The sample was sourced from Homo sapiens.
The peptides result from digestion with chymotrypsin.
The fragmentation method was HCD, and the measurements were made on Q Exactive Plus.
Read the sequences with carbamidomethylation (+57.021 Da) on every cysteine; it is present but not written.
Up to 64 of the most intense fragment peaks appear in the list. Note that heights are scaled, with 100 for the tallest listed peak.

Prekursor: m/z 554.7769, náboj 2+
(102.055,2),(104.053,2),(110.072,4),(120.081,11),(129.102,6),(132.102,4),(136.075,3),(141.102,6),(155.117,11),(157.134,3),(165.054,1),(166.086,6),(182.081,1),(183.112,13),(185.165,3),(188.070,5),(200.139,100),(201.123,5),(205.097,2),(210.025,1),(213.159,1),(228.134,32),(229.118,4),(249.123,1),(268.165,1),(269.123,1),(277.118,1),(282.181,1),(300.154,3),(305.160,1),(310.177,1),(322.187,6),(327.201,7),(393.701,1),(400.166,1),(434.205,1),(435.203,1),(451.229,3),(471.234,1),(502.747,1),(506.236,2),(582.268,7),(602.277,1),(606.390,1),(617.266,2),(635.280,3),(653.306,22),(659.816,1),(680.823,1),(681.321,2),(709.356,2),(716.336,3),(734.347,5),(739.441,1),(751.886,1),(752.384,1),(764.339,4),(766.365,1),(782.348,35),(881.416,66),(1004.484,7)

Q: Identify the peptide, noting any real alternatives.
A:
1. NIVEAMERF: 0.99

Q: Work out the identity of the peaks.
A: [(102.055, "immonium E"), (104.053, "immonium M"), (120.081, "immonium F"), (166.086, "y1"), (185.165, "int IV-CO"), (200.139, "a2"), (201.123, "int VE-CO"), (213.159, "int IV"), (228.134, "b2"), (229.118, "int VE"), (300.154, "int VEA"), (305.160, "y2-NH3"), (310.177, "b3-NH3"), (322.187, "y2"), (327.201, "b3"), (434.205, "y3-NH3"), (451.229, "y3"), (582.268, "y4"), (653.306, "y5"), (764.339, "y6-H2O"), (782.348, "y6"), (881.416, "y7")]

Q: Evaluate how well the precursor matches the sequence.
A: The calculated m/z is 554.7764, so the error is +0.9 ppm.

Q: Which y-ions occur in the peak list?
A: y1, y2, y3, y4, y5, y6 and y7.